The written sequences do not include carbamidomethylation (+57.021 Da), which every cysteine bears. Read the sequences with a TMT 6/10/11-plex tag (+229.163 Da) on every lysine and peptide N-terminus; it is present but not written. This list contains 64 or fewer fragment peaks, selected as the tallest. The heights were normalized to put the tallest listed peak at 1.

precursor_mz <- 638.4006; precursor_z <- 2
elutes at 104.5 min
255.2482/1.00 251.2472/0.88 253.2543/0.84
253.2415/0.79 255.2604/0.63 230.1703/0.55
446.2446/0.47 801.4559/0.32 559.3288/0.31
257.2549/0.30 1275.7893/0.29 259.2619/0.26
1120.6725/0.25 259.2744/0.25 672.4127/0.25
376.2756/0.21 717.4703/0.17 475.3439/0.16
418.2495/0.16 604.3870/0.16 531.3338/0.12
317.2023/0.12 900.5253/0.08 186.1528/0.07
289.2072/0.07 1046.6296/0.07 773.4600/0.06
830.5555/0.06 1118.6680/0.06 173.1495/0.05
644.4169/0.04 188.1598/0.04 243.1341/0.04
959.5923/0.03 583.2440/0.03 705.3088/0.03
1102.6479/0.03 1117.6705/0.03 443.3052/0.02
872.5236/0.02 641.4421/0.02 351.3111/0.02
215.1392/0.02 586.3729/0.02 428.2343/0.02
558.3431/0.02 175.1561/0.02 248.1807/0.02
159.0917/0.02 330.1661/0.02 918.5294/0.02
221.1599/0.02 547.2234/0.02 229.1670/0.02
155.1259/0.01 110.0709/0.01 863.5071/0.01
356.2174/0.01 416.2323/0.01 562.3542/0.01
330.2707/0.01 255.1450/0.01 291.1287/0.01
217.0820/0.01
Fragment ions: 376.2756 [y1 +K], 475.3439 [y2 +V], 604.3870 [y3 +E], 717.4703 [y4 +L], 830.5555 [y5 +I], 959.5923 [y6 +E], 317.2023 [b1 +S], 446.2446 [b2 +E], 559.3288 [b3 +I], 672.4127 [b4 +L], 801.4559 [b5 +E], 900.5253 [b6 +V], 586.3729 [y3-H2O], 428.2343 [b2-H2O], 289.2072 [a1], 418.2495 [a2], 531.3338 [a3], 644.4169 [a4], 773.4600 [a5], 872.5236 [a6], 1275.7893 [precursor], 356.2174 [internal EIL], 230.1703 [cleaved tag]
Peptide call: SEILEVK
Confidence in the match: 0.99
Alternatives: none
Chemical formula: C52[13C]8H104N10[15N]2O17
Calculated mass: 1274.7851 Da
Intensity explained: 38%
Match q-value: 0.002
Source protein: Vitellogenin domain-containing protein (MGAL_10B068583, A0A8B6DJL7)
Protein positions: 770-776
Measured neutral mass: 1274.787 Da
Order not shown by the fragments: none

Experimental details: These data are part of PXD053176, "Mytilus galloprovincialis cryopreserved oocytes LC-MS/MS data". Origin (species): Mytilus galloprovincialis. Sample conditions: material: oocytes; multiplexed conditions: seawater control, DMSO 1.5 M, ethylene glycol 1.5 M, each cryoprotectant with flash freezing or monitored slow freezing; fraction: 4. The peptides come from proteins digested with trypsin. These spectra were measured on LTQ Orbitrap Elite.